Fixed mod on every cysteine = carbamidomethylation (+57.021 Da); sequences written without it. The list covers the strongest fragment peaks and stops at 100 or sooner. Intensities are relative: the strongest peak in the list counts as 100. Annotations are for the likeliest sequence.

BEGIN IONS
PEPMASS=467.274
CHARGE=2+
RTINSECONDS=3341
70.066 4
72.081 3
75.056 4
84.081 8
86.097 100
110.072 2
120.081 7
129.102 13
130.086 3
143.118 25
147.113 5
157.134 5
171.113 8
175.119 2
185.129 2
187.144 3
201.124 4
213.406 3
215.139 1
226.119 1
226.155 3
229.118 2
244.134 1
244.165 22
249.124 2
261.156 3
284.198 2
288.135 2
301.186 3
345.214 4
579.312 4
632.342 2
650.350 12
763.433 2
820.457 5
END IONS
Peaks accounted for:
147.113 y1
244.165 y2
345.214 y3
579.312 y5
650.350 y6
763.433 y7
820.457 y8
171.113 b2
284.198 b3
129.102 y1-H2O
130.086 y1-NH3
226.155 y2-H2O
632.342 y6-H2O
143.118 a2
157.134 int IA-CO
185.129 int IA
249.124 int FT
70.066 P immonium
84.081 K-NH3 immonium
86.097 L/I immonium
120.081 F immonium
Peptide call: LGIASFTPK
Match confidence: high, 99%
Molecular formula: C44H72N10O12
Share of listed intensity explained: 88%
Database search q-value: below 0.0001
Source protein: Filamin-A (DPMN_032751, A0A9D4RKE0)
Taxon: Dreissena polymorpha
Neutral mass: 932.533 Da

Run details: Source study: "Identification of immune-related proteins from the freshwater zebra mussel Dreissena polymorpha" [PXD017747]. The sample originates from Dreissena polymorpha. Protease for the digest: trypsin. What were the spectra measured on? Q Exactive HF.